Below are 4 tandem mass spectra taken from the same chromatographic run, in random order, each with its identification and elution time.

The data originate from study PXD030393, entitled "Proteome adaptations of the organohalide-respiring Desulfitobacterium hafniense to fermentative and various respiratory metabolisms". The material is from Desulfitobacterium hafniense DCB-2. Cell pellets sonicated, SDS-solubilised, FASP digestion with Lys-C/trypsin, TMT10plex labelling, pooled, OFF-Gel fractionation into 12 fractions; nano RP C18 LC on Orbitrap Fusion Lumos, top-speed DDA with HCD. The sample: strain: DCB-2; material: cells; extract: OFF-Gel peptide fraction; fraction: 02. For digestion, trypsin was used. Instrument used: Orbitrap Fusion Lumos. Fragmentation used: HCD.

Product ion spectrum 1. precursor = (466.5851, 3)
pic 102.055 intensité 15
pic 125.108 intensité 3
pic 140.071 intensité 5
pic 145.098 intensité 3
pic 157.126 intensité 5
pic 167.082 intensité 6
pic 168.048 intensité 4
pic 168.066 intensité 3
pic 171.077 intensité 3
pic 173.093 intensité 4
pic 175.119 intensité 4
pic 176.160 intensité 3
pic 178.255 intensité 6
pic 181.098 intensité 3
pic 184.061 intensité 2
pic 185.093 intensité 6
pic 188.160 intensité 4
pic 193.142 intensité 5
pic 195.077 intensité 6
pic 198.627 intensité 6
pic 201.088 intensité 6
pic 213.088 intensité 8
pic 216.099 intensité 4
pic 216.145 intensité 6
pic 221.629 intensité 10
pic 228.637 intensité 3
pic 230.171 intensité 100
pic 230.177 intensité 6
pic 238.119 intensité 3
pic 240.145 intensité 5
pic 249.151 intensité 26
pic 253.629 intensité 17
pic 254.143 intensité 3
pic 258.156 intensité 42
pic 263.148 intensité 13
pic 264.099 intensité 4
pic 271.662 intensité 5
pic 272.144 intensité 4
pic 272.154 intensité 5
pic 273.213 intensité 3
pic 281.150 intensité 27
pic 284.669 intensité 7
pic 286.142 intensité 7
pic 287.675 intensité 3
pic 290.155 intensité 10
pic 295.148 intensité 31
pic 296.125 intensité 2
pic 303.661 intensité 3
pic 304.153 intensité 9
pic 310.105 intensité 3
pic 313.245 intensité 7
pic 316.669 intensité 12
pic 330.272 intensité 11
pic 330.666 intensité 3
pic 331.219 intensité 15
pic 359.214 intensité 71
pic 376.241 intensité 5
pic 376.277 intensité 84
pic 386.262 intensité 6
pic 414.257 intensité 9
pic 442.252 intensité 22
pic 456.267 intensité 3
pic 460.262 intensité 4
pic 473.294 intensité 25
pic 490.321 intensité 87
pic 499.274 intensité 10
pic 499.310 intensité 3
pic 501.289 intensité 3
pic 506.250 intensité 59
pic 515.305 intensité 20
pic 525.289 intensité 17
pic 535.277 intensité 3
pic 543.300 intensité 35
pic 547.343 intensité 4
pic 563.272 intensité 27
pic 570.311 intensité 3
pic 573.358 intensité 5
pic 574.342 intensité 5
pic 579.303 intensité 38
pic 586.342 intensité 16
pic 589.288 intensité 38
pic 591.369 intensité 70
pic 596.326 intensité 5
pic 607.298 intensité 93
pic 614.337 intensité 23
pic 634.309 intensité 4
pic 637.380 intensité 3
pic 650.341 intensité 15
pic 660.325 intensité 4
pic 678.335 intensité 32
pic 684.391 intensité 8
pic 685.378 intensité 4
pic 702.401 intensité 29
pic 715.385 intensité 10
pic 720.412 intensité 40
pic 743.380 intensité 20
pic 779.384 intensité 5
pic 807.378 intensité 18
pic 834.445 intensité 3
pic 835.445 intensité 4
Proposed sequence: (+229.16)-EM(+15.99)TAETNK(+229.16), 99%
Assigned peaks: {"102.055": "imm. E", "145.098": "internal TA-CO", "173.093": "internal TA", "201.088": "internal AE", "216.099": "internal TN", "230.171": "tag ion", "287.675": "y3-NH3²⁺", "331.219": "a1", "359.214": "b1", "376.277": "y1", "442.252": "b2-CH4SO", "473.294": "y2-NH3", "490.321": "y2", "506.250": "b2", "543.300": "b3-CH4SO", "573.358": "y3-H2O", "574.342": "y3-NH3", "579.303": "a3", "589.288": "b3-H2O", "591.369": "y3", "607.298": "b3", "614.337": "b4-CH4SO", "650.341": "a4", "660.325": "b4-H2O", "678.335": "b4", "702.401": "y4-H2O", "720.412": "y4", "743.380": "b5-CH4SO", "779.384": "a5", "807.378": "b5"}
Eluted at 47.7 min

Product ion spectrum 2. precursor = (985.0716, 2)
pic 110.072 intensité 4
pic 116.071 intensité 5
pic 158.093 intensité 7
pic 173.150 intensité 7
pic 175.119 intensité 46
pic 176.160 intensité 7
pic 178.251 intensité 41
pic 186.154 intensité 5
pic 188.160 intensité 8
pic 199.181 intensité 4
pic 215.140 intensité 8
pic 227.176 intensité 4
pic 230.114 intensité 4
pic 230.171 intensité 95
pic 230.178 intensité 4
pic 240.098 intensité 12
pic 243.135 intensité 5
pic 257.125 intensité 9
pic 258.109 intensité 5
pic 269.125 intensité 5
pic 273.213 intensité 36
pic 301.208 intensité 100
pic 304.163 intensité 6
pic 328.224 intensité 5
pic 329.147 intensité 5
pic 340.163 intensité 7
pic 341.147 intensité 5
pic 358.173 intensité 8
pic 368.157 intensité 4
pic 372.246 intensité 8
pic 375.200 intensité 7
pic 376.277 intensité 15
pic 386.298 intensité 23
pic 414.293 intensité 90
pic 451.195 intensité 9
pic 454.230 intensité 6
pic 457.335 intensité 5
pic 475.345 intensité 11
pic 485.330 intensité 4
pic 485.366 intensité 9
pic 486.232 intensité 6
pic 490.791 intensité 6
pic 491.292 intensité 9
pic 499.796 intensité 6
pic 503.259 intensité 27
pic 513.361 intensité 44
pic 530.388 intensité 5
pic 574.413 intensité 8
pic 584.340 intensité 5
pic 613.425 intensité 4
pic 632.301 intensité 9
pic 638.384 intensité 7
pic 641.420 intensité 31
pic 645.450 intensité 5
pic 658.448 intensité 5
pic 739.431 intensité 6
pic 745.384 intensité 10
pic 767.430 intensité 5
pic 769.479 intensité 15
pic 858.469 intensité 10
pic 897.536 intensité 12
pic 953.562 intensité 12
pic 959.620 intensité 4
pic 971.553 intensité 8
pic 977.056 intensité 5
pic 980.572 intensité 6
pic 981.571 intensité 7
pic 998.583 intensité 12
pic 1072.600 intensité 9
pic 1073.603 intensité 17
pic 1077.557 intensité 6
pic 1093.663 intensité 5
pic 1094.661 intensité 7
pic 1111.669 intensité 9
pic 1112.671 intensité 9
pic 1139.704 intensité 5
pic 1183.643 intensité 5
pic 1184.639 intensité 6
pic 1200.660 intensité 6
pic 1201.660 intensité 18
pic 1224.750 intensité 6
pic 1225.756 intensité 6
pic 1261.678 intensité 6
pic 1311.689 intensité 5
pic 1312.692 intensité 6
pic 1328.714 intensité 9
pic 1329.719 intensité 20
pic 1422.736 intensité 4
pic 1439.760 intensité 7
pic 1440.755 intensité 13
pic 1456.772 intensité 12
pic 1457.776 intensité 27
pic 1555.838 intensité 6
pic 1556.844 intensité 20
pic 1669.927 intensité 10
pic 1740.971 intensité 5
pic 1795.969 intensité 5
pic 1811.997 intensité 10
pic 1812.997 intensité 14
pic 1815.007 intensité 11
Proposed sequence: (+229.16)-ALVQQQTLLIEQAER, 99%
Assigned peaks: {"158.093": "y1-NH3", "175.119": "y1", "199.181": "internal LL-CO", "215.140": "internal TL", "227.176": "internal LL", "230.114": "internal QT", "230.171": "tag ion", "240.098": "internal EQ-H2O", "243.135": "internal IE", "257.125": "internal QQ", "258.109": "internal EQ", "273.213": "a1", "301.208": "b1", "304.163": "y2", "328.224": "internal TLL", "329.147": "internal EQA", "358.173": "y3-NH3", "375.200": "y3", "386.298": "a2", "414.293": "b2", "485.366": "a3", "486.232": "y4-NH3", "503.259": "y4", "513.361": "b3", "613.425": "a4", "632.301": "y5", "641.420": "b4", "745.384": "y6", "769.479": "b5", "858.469": "y7", "897.536": "b6", "971.553": "y8", "980.572": "b7-H2O", "998.583": "b7", "1072.600": "y9", "1093.663": "b8-H2O", "1111.669": "b8", "1112.671": "b8+i", "1183.643": "y10-NH3", "1184.639": "y10-NH3+i", "1200.660": "y10", "1224.750": "b9", "1225.756": "b9+i", "1311.689": "y11-NH3", "1312.692": "y11-NH3+i", "1328.714": "y11", "1439.760": "y12-NH3", "1456.772": "y12", "1555.838": "y13"}
Eluted at 93.4 min

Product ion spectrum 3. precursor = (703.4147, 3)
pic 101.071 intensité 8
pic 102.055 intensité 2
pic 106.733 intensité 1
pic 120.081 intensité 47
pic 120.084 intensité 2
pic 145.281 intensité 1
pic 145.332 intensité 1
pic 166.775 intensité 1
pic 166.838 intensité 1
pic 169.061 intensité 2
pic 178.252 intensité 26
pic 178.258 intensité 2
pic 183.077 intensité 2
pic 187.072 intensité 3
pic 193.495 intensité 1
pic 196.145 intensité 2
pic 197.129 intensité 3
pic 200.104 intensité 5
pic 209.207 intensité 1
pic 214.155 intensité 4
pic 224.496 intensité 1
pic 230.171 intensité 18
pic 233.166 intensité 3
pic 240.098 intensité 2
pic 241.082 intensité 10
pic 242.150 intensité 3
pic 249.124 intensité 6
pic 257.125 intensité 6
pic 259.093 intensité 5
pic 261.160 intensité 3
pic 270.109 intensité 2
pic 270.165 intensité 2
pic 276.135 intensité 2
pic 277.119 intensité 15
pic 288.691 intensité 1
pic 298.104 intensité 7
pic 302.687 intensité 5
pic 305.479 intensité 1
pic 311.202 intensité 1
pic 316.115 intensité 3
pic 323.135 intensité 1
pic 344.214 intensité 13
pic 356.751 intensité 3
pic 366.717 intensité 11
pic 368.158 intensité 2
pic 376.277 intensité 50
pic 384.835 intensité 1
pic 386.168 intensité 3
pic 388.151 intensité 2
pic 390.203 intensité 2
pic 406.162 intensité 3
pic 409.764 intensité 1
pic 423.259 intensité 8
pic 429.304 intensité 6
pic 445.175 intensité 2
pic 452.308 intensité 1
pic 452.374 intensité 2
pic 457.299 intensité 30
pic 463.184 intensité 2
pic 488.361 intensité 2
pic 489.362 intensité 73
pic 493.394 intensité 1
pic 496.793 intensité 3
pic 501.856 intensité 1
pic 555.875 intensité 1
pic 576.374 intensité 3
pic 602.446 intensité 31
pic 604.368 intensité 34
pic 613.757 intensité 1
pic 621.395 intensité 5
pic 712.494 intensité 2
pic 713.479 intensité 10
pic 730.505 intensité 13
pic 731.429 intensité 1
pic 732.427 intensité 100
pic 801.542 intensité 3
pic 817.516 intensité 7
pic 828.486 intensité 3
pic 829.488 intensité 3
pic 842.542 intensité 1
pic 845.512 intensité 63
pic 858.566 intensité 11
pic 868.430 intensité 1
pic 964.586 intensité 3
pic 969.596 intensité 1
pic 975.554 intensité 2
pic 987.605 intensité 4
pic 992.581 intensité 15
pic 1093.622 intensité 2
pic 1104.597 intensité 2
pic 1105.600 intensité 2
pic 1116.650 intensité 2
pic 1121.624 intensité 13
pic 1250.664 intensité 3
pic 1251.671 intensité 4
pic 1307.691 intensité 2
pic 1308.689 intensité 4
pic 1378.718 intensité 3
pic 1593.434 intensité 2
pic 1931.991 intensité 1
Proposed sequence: (+229.16)-NLFQIFEEGAQIIK(+229.16), 99%
Assigned peaks: {"101.071": "imm. Q", "102.055": "imm. E", "120.081": "imm. F", "169.061": "internal EG-H2O", "187.072": "internal EG", "200.104": "internal AQ", "214.155": "internal QI-CO", "230.171": "tag ion", "233.166": "internal LF-CO", "241.082": "internal EE-H2O", "242.150": "internal QI", "249.124": "internal FE-CO", "257.125": "internal GAQ", "259.093": "internal EE", "261.160": "internal LF", "276.135": "internal FQ", "277.119": "internal FE", "298.104": "internal EEG-H2O", "316.115": "internal EEG", "344.214": "b1", "376.277": "y1", "386.168": "internal EGAQ", "388.151": "internal FEE-H2O", "390.203": "internal IFE", "406.162": "internal FEE", "429.304": "a2", "457.299": "b2", "463.184": "internal FEEG", "489.362": "y2", "576.374": "a3", "602.446": "y3", "604.368": "b3", "712.494": "y4-H2O", "713.479": "y4-NH3", "730.505": "y4", "732.427": "b4", "801.542": "y5", "817.516": "a5", "828.486": "b5-NH3", "845.512": "b5", "858.566": "y6", "964.586": "a6", "969.596": "y7-H2O", "975.554": "b6-NH3", "987.605": "y7", "992.581": "b6", "1093.622": "a7", "1104.597": "b7-NH3", "1105.600": "b7-NH3+i", "1116.650": "y8", "1121.624": "b7", "1250.664": "b8", "1251.671": "b8+i", "1307.691": "b9", "1378.718": "b10"}
Eluted at 128.2 min

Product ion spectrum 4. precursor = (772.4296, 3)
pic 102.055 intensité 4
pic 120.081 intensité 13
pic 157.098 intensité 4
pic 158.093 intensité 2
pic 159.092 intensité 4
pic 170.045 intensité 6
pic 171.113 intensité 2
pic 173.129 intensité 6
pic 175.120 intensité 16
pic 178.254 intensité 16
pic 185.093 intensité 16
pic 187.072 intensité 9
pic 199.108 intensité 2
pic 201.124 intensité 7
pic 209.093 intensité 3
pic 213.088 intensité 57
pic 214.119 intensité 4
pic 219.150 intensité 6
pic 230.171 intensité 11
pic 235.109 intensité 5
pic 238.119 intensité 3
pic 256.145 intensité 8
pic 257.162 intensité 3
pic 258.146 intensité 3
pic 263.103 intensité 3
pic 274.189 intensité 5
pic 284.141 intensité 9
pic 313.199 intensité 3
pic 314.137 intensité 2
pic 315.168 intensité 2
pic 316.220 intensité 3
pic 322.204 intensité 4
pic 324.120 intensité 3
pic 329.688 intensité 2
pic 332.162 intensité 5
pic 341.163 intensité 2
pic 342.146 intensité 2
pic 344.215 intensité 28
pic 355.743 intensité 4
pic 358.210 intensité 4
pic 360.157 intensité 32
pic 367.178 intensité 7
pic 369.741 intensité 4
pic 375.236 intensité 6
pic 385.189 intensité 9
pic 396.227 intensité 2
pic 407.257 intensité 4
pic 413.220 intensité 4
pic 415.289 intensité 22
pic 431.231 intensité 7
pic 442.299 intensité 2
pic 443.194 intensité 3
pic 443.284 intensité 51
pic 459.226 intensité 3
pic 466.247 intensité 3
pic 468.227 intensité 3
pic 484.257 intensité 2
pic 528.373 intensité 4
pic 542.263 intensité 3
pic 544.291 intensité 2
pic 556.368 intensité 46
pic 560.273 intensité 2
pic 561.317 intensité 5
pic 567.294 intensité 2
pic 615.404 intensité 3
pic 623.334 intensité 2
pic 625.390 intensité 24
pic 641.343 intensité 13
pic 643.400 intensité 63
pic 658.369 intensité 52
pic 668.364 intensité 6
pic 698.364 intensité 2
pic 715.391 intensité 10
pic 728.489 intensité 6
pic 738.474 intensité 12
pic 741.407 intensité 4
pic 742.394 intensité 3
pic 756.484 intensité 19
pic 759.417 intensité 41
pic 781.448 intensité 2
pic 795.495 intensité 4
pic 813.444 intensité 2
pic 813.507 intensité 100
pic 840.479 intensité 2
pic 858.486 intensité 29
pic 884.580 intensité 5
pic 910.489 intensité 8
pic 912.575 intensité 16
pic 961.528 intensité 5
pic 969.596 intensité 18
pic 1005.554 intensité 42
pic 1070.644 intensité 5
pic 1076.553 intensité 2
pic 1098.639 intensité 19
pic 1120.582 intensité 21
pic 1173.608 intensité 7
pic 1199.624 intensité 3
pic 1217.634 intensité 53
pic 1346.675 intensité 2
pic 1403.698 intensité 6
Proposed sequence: (+229.16)-NVISLGVGEPDFVTPWTVR, 99%
Assigned peaks: {"102.055": "imm. E", "120.081": "imm. F", "157.098": "internal GV", "158.093": "y1-NH3", "159.092": "imm. W", "171.113": "internal LG", "173.129": "internal IS-CO", "175.120": "y1", "185.093": "internal PD-CO", "187.072": "internal GE", "199.108": "internal TP", "201.124": "internal IS", "213.088": "internal PD", "214.119": "internal GVG", "230.171": "tag ion", "235.109": "internal DF-CO", "256.145": "internal PW-CO", "257.162": "y2-NH3", "258.146": "internal SLG", "263.103": "internal DF", "274.189": "y2", "284.141": "internal PW", "316.220": "a1", "329.688": "y5²⁺", "344.215": "b1", "358.210": "y3-NH3", "360.157": "internal PDF", "367.178": "internal TPW-H2O", "375.236": "y3", "385.189": "internal TPW", "415.289": "a2", "443.284": "b2", "459.226": "internal PDFV", "484.257": "internal VTPW", "528.373": "a3", "544.291": "y4-NH3", "556.368": "b3", "560.273": "internal PDFVT", "561.317": "y4", "615.404": "a4", "625.390": "b4-H2O", "641.343": "y5-NH3", "643.400": "b4", "658.369": "y5", "728.489": "a5", "738.474": "b5-H2O", "741.407": "y6-H2O", "742.394": "y6-NH3", "756.484": "b5", "759.417": "y6", "795.495": "b6-H2O", "813.507": "b6", "840.479": "y7-H2O", "858.486": "y7", "884.580": "a7", "912.575": "b7", "969.596": "b8", "1005.554": "y8", "1070.644": "a9", "1098.639": "b9", "1120.582": "y9", "1199.624": "y10-H2O", "1217.634": "y10", "1346.675": "y11", "1403.698": "y12"}
Eluted at 119.9 min